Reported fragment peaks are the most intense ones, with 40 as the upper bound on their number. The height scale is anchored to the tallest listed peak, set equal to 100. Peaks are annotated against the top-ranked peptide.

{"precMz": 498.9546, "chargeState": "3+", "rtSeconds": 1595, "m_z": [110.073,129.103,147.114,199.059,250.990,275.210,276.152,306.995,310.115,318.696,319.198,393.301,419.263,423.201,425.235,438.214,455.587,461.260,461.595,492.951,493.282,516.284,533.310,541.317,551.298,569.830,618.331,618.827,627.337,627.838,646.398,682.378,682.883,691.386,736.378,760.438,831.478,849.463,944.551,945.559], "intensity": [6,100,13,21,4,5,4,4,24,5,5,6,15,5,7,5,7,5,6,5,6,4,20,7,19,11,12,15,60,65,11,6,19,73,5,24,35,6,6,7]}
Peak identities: {"imm. H": 110.073, "y1-H2O": 129.103, "y1": 147.114, "y2": 275.210, "b5^2": 276.152, "int. DGH": 310.115, "y4": 419.263, "int. DGHL": 423.201, "b8^2": 425.235, "int. KDGH": 438.214, "y13^3": 461.260, "y13^3 M+1": 461.595, "precursor-H2O^3": 492.951, "precursor-NH3^3": 493.282, "y5-NH3": 516.284, "y5": 533.310, "y10^2": 541.317, "b5": 551.298, "y11^2": 569.830, "y12-H2O^2": 618.331, "y12-NH3^2": 618.827, "y12^2": 627.337, "y12^2 M+1": 627.838, "y6": 646.398, "y13-H2O^2": 682.378, "y13-NH3^2": 682.883, "y13^2": 691.386, "y7": 760.438, "y8": 831.478, "b8": 849.463, "y9": 944.551}
Putative IDs:
- IKDGHLANLNGSKK [0.99]
Mods: none | Formula: C64H111N21O20 | Theoretical neutral mass: 1493.8314 Da | Mass error: +7.0 ppm | Backbone bonds with an ion: 12 of 13 | Taxon: Homo sapiens | Order taken from the database: G11-S12

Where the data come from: Sample source (organism): Homo sapiens. Protease used: trypsin. The spectra were recorded with HCD fragmentation.